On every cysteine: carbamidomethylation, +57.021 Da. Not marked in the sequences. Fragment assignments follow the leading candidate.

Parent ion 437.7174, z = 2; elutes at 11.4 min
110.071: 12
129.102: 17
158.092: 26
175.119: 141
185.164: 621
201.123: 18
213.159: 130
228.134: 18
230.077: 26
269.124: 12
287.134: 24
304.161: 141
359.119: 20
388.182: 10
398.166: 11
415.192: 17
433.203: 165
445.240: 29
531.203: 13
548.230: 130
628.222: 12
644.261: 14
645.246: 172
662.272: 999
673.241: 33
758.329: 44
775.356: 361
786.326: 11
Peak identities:
158.092 y1-NH3
175.119 y1
185.164 a2
213.159 b2
228.134 int(LN)
230.077 int(ND)
287.134 y2-NH3
304.161 y2
359.119 int(NDE)
388.182 y6 2+
415.192 y3-H2O
433.203 y3
531.203 y4-NH3
548.230 y4
644.261 y5-H2O
645.246 y5-NH3
662.272 y5
758.329 y6-NH3
775.356 y6
Suggested sequence: VLNDEER [high, 99%]
PTMs: none
Theoretical neutral mass: 873.4192 Da
Mass error: +1.2 ppm
Matched intensity: 95%
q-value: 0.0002
Protein: Catalase (LOC116300772, A0A6P8IFP3)

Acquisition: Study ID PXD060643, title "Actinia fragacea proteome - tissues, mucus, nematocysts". Sample origin: Actinia fragacea. Sample details: material: nematocysts; extract: SDT buffer protein extract, trypsin digest. The digestion used trypsin. Mass spectrometer: Q Exactive HF.